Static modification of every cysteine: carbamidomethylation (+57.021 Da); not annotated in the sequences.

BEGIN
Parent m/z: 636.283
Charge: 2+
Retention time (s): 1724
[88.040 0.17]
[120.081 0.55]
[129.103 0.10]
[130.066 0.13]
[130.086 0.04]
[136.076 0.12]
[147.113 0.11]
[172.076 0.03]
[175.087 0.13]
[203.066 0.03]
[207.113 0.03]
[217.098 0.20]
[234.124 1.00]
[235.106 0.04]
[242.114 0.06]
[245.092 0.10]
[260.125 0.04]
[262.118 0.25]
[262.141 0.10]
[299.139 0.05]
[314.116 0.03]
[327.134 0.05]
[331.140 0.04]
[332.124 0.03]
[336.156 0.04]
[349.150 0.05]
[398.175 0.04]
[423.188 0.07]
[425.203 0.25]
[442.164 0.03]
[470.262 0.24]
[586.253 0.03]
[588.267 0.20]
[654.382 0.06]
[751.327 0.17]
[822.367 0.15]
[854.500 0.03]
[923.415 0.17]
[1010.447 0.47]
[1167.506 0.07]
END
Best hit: NFSTAYYYDK (99%)
Modified residues: none
Intensity explained: 77%
Species: Photorhabdus laumondii
Measured neutral mass: 1270.551 Da
Stretches of unproven order: N1-F2
Marked peaks:
- y1, 147.11
- y2, 262.14
- y3, 425.20
- y4, 588.27
- y5, 751.33
- y6, 822.37
- y7, 923.42
- b2, 262.12
- b3, 349.15
- y1-H2O, 129.10
- y1-NH3, 130.09
- b2-NH3, 245.09
- b3-H2O, 331.14
- b3-NH3, 332.12
- a2, 234.12
- int(FS-CO), 207.11
- int(FS-H2O), 217.10
- int(FS), 235.11
- int(STA-H2O), 242.11
- int(STA), 260.13
- int(YY-CO), 299.14
- int(YY), 327.13
- int(FST), 336.16
- int(AYY), 398.18
- int(STAY), 423.19
- int(YYD), 442.16
- immonium D, 88.04
- immonium F, 120.08
- immonium Y, 136.08

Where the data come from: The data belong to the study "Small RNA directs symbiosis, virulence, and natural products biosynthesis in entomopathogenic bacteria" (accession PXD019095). Sample organism: Photorhabdus laumondii. The proteins had been digested by trypsin. Data were collected on Q Exactive.